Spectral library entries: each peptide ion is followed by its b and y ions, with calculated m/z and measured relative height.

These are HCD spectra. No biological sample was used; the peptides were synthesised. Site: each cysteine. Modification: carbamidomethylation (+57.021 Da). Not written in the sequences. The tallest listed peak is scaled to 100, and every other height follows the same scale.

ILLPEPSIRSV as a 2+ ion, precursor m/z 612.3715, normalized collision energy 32
884.484 -> 100 "y8"
658.388 -> 63 "y6"
227.175 -> 59 "b2"
442.745 -> 19 "y8²⁺"
997.568 -> 15 "y9"
329.698 -> 12 "y6²⁺"
499.287 -> 10 "y9²⁺"
787.431 -> 8 "y7"
340.259 -> 3 "b3"
361.219 -> 2 "y3"
561.336 -> 2 "y5"
1110.652 -> 2 "y10"

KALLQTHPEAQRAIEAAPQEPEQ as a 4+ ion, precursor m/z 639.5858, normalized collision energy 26
915.005 -> 100 "b17²⁺"
373.172 -> 73 "y3"
147.076 -> 38 "y1"
610.339 -> 38 "b17³⁺"
728.390 -> 33 "b20³⁺"
685.376 -> 29 "b19³⁺"
1027.561 -> 16 "b19²⁺"
879.487 -> 12 "b16²⁺"
1092.082 -> 11 "b20²⁺"
586.660 -> 6 "b16³⁺"
642.690 -> 6 "b18³⁺"
276.119 -> 5 "y2"
792.473 -> 5 "b7"
843.968 -> 5 "b15²⁺"
502.214 -> 3 "y4"
779.447 -> 3 "b14²⁺"
963.531 -> 3 "b18²⁺"
727.326 -> 2 "y6"
760.741 -> 2 "b21³⁺"
396.740 -> 1 "b7²⁺"
562.981 -> 1 "b15³⁺"

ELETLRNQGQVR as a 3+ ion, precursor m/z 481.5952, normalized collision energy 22
536.305 -> 100 "y9²⁺"
600.826 -> 98 "y10²⁺"
429.239 -> 49 "y7²⁺"
485.781 -> 49 "y8²⁺"
459.267 -> 26 "y4"
243.134 -> 7 "b2"
701.369 -> 6 "y6"
402.246 -> 5 "y3"
657.368 -> 5 "y11²⁺"
274.187 -> 4 "y2"
587.326 -> 3 "y5"
175.119 -> 2 "y1"
294.167 -> 2 "y5²⁺"
351.188 -> 1 "y6²⁺"
473.224 -> 1 "b4"

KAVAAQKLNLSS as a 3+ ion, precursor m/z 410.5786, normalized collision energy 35
106.050 -> 100 "y1"
193.082 -> 35 "y2"
200.139 -> 35 "b2"
370.245 -> 34 "b4"
462.785 -> 31 "b9²⁺"
441.282 -> 27 "b5"
299.208 -> 26 "b3"
569.341 -> 25 "b6"
405.763 -> 8 "b8²⁺"
519.327 -> 6 "b10²⁺"
697.436 -> 6 "b7"
810.520 -> 5 "b8"
349.221 -> 1 "b7²⁺"
661.388 -> 1 "y6"
924.562 -> 1 "b9"

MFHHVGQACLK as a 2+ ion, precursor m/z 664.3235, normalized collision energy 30
912.472 -> 100 "y8"
525.269 -> 91 "y9²⁺"
676.345 -> 75 "y6"
775.413 -> 70 "y7"
416.175 -> 69 "b3"
147.113 -> 28 "y1"
652.302 -> 25 "b5"
553.234 -> 24 "b4"
598.803 -> 24 "y10²⁺"
456.740 -> 22 "y8²⁺"
534.729 -> 19 "b9²⁺"
420.228 -> 16 "y3"
491.265 -> 15 "y4"
1068.450 -> 15 "b9"
908.420 -> 13 "b8"
1049.531 -> 12 "y9"
260.197 -> 6 "y2"
837.382 -> 6 "b7"
419.195 -> 5 "b7²⁺"
1181.534 -> 4 "b10"

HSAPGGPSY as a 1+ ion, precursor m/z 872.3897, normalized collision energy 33
577.262 -> 100 "y6"
648.299 -> 27 "y7"
366.166 -> 17 "y3"
225.098 -> 12 "b2"
423.187 -> 10 "y4"
296.135 -> 9 "b3"
507.231 -> 7 "b6"
480.209 -> 4 "y5"
269.113 -> 3 "y2"
450.210 -> 3 "b5"
691.316 -> 2 "b8"
735.331 -> 2 "y8"

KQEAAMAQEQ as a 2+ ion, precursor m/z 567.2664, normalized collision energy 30
147.076 -> 100 "y1"
659.318 -> 83 "b6"
730.355 -> 59 "b7"
858.414 -> 59 "b8"
987.456 -> 51 "b9"
276.119 -> 40 "y2"
528.278 -> 39 "b5"
365.681 -> 12 "b7²⁺"
457.241 -> 12 "b4"
404.178 -> 11 "y3"
475.215 -> 11 "y4"
606.255 -> 11 "y5"
257.161 -> 9 "b2"

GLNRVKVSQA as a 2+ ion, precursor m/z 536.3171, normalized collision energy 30
767.489 -> 100 "b7"
305.146 -> 60 "y3"
491.793 -> 60 "b9²⁺"
668.420 -> 60 "b6"
218.114 -> 40 "y2"
540.325 -> 40 "b5"
854.521 -> 40 "b8"
441.257 -> 20 "b4"

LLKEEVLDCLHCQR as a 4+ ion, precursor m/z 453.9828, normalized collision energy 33
600.267 -> 100 "y4"
494.708 -> 91 "y7²⁺"
463.208 -> 81 "y3"
551.250 -> 81 "y8²⁺"
437.195 -> 55 "y6²⁺"
300.637 -> 40 "y4²⁺"
529.585 -> 34 "y12³⁺"
175.119 -> 29 "y1"
729.827 -> 29 "y11²⁺"
713.351 -> 27 "y5"
600.784 -> 23 "y9²⁺"
988.409 -> 23 "y7"
613.356 -> 22 "b5"
873.382 -> 18 "y6"
303.178 -> 17 "y2"
665.306 -> 14 "y10²⁺"
227.175 -> 11 "b2"
712.424 -> 10 "b6"
1101.493 -> 10 "y8"
484.313 -> 9 "b4"
567.280 -> 8 "y13³⁺"
793.874 -> 5 "y12²⁺"
355.270 -> 3 "b3"
1200.561 -> 3 "y9"
307.181 -> 2 "b5²⁺"
367.836 -> 1 "y8³⁺"

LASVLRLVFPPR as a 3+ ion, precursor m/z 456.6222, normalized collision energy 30
592.369 -> 100 "y10²⁺"
627.888 -> 53 "y11²⁺"
499.319 -> 32 "y8²⁺"
185.128 -> 24 "b2"
442.777 -> 18 "y7²⁺"
175.119 -> 13 "y1"
548.847 -> 12 "b10²⁺"
272.160 -> 4 "b3"
500.321 -> 4 "b9²⁺"
371.229 -> 3 "b4"
597.374 -> 3 "b11²⁺"
884.547 -> 3 "y7"
997.631 -> 2 "y8"
516.293 -> 1 "y4"

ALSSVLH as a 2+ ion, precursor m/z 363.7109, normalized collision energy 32
156.077 -> 100 "y1"
269.161 -> 35 "y2"
542.293 -> 25 "y5"
185.128 -> 14 "b2"
455.261 -> 6 "y4"
368.229 -> 5 "y3"
655.377 -> 1 "y6"